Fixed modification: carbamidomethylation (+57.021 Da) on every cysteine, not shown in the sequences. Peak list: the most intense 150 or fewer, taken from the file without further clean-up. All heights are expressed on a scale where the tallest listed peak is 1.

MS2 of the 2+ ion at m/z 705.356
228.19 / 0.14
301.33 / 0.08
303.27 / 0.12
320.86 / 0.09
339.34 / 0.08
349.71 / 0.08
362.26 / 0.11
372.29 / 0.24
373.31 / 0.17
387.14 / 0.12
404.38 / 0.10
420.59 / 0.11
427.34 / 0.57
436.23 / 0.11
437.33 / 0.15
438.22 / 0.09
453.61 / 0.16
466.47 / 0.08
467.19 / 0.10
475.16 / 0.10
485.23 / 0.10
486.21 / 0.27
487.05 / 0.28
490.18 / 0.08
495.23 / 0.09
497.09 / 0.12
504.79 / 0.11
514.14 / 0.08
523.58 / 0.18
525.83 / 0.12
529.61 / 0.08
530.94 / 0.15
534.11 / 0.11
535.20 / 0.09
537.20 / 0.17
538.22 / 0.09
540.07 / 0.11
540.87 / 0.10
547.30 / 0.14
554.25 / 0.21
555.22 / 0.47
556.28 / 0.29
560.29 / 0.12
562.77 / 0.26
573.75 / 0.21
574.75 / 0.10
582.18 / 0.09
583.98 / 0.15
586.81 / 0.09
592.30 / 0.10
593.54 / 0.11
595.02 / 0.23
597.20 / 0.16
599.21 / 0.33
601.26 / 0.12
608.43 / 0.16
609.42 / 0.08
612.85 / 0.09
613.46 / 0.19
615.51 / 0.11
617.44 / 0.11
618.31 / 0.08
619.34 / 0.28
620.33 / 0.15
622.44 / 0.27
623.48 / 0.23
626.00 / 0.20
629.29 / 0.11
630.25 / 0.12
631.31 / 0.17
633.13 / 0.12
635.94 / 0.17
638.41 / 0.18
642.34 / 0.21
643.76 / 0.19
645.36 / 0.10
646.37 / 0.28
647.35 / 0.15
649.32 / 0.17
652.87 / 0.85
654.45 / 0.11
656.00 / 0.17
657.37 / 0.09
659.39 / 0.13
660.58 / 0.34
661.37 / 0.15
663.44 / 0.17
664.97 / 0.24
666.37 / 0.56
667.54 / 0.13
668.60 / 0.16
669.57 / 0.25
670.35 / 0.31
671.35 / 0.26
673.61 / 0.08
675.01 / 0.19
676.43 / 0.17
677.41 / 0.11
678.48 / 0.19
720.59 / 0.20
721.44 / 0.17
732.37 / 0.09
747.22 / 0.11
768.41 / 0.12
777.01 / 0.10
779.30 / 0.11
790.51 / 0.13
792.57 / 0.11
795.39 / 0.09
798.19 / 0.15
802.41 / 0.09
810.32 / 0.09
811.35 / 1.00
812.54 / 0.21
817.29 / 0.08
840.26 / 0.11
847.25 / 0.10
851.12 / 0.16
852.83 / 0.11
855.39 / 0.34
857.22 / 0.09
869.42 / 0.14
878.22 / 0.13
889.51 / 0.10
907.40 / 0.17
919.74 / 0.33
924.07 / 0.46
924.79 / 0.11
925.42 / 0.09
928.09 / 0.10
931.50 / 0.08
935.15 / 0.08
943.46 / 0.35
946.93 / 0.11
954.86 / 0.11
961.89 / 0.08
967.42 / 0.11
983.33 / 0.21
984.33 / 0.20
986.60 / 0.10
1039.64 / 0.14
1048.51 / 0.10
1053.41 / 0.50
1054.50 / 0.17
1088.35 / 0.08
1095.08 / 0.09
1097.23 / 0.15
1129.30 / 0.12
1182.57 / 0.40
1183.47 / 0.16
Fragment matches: 427.34: y3, 486.21: b4, 537.20: y4-H2O, 555.22: y4, 582.18: b5-NH3, 599.21: b5, 811.35: y6, 812.54: y6 iso1, 855.39: b7, 1053.41: y8, 1054.50: y8 iso1, 1182.57: y9, 1183.47: y9 iso1
Likeliest peptide: NIEELQQQNQR[+10.0083] (99%)
PTMs: a heavy SILAC label on R11
Cleavages seen: 6 of 10
Residues the ladder does not order: N1-I2, N9-R11

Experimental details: Taxon: Homo sapiens. Conditions of this sample: strain: RPE-1; material: cell lysate; extract: GFP nanotrap immunoprecipitation; silac channels: GFP (light), GFP-SNX3 (medium), GFP-SNX12 (heavy). The digestion used trypsin. MS/MS on LTQ Orbitrap Velos, fragmentation by CID. Fragment m/z values are accurate only to about 0.5.